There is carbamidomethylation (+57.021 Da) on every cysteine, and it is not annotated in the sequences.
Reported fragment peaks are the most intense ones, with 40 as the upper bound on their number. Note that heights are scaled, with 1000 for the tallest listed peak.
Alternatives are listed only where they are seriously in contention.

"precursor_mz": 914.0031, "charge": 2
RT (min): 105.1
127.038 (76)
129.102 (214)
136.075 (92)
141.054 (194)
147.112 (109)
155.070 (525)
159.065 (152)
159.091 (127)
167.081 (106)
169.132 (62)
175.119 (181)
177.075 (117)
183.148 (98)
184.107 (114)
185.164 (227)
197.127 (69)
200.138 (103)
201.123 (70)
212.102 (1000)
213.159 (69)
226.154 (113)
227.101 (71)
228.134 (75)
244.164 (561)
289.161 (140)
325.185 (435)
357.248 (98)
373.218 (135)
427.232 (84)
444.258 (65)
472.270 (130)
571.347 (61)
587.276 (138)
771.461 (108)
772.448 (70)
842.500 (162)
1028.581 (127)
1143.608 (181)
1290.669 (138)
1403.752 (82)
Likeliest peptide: LVPNLFDWASLVDLPK (very high, 99%)
Modifications: none
Formula: C88H135N19O23
Intensity explained: 44%
Bond coverage: 12 of 15
Protein match: Uncharacterized protein (NITMOv2_4842, A0A0K2GJS9)
Residues: 347-362
Taxon: Nitrospira moscoviensis
Neutral mass: 1825.992 Da
Peak identities: 244.164 -> y2, 325.185 -> PNL internal, 185.164 -> a2, 129.102 -> y1-H2O, 1143.608 -> y10, 842.500 -> y8, 1290.669 -> y11, 472.270 -> y4, 159.091 -> imm W, 1028.581 -> y9, 226.154 -> y2-H2O, 147.112 -> y1, 771.461 -> y7, 357.248 -> y3, 1403.752 -> y12, 213.159 -> b2, 571.347 -> y5

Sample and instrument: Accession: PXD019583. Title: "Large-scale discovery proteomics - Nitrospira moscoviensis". The biological source of the sample is Nitrospira moscoviensis. Conditions of this sample: run type: fraction series; strain: M-1; genome: NZ_CP011801.1; material: cells; medium: NOB mineral salts medium with nitrite; setting: membrane bioreactor, steady state; extract: soluble protein fraction, high pH reversed-phase fractionated; fraction: high pH fraction 8. The proteins underwent trypsin digestion. Instrument used: Q Exactive.